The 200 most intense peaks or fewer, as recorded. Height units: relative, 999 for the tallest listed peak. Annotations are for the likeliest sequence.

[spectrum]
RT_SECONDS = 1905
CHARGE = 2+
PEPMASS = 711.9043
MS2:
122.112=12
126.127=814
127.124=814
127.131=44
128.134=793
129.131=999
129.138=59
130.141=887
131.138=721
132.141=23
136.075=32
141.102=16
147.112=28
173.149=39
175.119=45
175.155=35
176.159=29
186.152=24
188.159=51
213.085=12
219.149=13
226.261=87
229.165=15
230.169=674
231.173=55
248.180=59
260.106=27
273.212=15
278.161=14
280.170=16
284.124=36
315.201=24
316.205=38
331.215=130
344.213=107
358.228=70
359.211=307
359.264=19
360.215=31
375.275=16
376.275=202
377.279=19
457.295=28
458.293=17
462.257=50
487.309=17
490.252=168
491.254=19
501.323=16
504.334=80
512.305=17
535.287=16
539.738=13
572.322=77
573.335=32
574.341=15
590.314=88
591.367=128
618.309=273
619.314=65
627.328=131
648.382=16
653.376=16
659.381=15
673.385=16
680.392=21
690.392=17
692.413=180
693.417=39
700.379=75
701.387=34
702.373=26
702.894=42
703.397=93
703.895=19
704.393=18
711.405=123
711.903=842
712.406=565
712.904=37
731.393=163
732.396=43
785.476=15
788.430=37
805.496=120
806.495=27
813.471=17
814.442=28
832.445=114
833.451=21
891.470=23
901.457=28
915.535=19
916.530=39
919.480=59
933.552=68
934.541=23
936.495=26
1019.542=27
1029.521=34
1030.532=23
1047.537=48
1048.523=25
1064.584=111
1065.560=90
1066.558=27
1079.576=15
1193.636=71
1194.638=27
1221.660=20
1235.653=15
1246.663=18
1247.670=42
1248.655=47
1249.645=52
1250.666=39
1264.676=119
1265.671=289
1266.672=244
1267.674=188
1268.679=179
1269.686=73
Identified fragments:
* 126.127 = reporter ion
* 127.124 = reporter ion
* 127.131 = reporter ion
* 128.134 = reporter ion
* 129.131 = reporter ion
* 129.138 = reporter ion
* 130.141 = reporter ion
* 131.138 = reporter ion
* 132.141 = reporter ion M+1
* 230.169 = tag ion
* 231.173 = tag ion M+1
* 260.106 = int. MQ
* 331.215 = a1+
* 359.211 = b1+
* 360.215 = b1+ M+1
* 376.275 = y1+
* 377.279 = y1+ M+1
* 462.257 = a2+
* 487.309 = y2-NH3+
* 490.252 = b2+
* 491.254 = b2+ M+1
* 504.334 = y2+
* 590.314 = a3+
* 591.367 = y3+
* 618.309 = b3+
* 619.314 = b3+ M+1
* 692.413 = y4+
* 693.417 = y4+ M+1
* 702.894 = precursor-H2O++
* 703.397 = precursor-NH3++
* 703.895 = precursor-NH3++ M+1
* 704.393 = precursor-NH3++ M+2
* 711.903 = precursor++
* 712.406 = precursor++ M+1
* 712.904 = precursor++ M+2
* 731.393 = b4+
* 732.396 = b4+ M+1
* 805.496 = y5+
* 806.495 = y5+ M+1
* 814.442 = b5-H2O+
* 832.445 = b5+
* 833.451 = b5+ M+1
* 901.457 = b6-H2O+
* 915.535 = y6-H2O+
* 916.530 = y6-NH3+
* 919.480 = b6+
* 933.552 = y6+
* 1019.542 = a7+
* 1029.521 = b7-H2O+
* 1030.532 = b7-H2O+ M+1
* 1047.537 = b7+
* 1064.584 = y7+
Top candidate: [+229.1629]-EMQLTSQK[+229.1629]
Confidence: high
Next best: none
Formula: C55[13C]8H109N13[15N]2O19S | Calculated monoisotopic mass: 1421.7954 Da | Cleavages seen: 7 of 7 | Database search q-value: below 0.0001 | Protein match: Citron Rho-interacting kinase (CIT, O14578) | Protein positions: 1002-1009 | Organism: Homo sapiens | Neutral mass: 1421.794 Da | Residues the ladder does not order: none

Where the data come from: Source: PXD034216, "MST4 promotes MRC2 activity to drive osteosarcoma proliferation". Sample organism: Homo sapiens. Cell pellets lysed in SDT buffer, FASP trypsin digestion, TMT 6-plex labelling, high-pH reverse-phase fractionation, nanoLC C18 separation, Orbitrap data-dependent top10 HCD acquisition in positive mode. Sample conditions: strain: SaOS-2; material: osteosarcoma cells; tmt mix: MST4 overexpression and empty vector control, three replicates each. Cleavage enzyme: trypsin. Instrument: Orbitrap Fusion; fragmentation: HCD.